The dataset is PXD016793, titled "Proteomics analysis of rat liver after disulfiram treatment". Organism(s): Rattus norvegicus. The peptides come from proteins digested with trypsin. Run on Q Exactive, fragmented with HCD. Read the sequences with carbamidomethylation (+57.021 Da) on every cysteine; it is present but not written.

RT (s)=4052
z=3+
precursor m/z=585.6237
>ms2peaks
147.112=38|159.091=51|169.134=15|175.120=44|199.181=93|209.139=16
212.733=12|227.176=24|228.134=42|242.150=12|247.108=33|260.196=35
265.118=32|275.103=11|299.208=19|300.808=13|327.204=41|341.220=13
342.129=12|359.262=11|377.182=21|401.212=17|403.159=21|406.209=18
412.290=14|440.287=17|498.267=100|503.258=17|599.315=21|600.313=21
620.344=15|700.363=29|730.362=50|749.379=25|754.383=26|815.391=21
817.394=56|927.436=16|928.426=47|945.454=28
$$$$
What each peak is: 175.120 -> y1 +R | 401.212 -> y3 +PE | 498.267 -> y4 +P | 599.315 -> y5 +T | 700.363 -> y6 +T | 815.391 -> y7 +D | 406.209 -> b4 | 503.258 -> b5 +P | 600.313 -> b6 +P | 754.383 -> b8 +PG | 403.159 -> internal WDT | 159.091 -> imm. W
ID: KYGGPPPGWDTTPPER
Confidence: 0.99
Competing matches: none
Modifications: none; Molecular formula: C80H115N21O24; Calculated mass: 1753.8424 Da; Share of listed intensity explained: 34%; Residues whose order the peaks leave open: K1-G4, P7-G8, P14-E15